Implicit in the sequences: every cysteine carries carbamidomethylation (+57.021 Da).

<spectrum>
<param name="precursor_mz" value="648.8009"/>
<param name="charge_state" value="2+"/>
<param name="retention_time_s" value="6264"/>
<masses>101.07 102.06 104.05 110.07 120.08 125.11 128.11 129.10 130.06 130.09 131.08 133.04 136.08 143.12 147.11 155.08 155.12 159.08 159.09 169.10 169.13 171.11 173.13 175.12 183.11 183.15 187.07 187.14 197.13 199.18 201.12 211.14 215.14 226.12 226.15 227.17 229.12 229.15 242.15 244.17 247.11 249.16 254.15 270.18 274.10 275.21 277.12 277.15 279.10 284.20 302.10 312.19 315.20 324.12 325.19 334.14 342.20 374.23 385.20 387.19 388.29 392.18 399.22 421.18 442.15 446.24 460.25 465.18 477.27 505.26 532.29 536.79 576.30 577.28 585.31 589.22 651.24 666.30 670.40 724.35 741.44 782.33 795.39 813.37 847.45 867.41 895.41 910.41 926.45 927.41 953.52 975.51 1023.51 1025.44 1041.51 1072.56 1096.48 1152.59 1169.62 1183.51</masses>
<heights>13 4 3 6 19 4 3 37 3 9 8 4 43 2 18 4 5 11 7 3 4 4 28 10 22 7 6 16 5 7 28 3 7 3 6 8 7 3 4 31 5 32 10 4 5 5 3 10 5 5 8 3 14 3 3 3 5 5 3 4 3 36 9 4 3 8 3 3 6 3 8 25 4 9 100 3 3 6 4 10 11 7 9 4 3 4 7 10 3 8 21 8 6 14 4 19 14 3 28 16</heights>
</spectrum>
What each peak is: y1 = 147.11, y2 = 244.17, y3 = 315.20, y4 = 446.24, y5 = 577.28, y6 = 724.35, y7 = 795.39, y8 = 910.41, y9 = 1025.44, y10 = 1096.48, y11 = 1183.51, b2 = 201.12, b4 = 387.19, y1-H2O = 129.10, y1-NH3 = 130.09, y2-H2O = 226.15, b2-H2O = 183.11, b3-H2O = 254.15, a2 = 173.13, int SAD = 274.10, int ADD = 302.10, int DAF = 334.14, int DAFM = 465.18, M immonium = 104.05, F immonium = 120.08
Shortlist:
  LSADDAFMMAPK	almost certain, 99%
PTMs: none
Calculated monoisotopic mass: 1295.5890 Da
Mass error: -1.3 ppm
Intensity explained: 34%
Backbone bonds with an ion: 11 of 11
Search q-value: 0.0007
From protein: Protein NDNF (NDNF, Q8TB73)
Protein's organism: Homo sapiens
Observed mass: 1295.587 Da
Order not fixed by the main ion series: none

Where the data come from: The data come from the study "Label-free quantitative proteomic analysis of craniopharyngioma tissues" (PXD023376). Biological source: Homo sapiens. The digest was prepared with trypsin. Instrument and fragmentation method: Q Exactive Plus, HCD.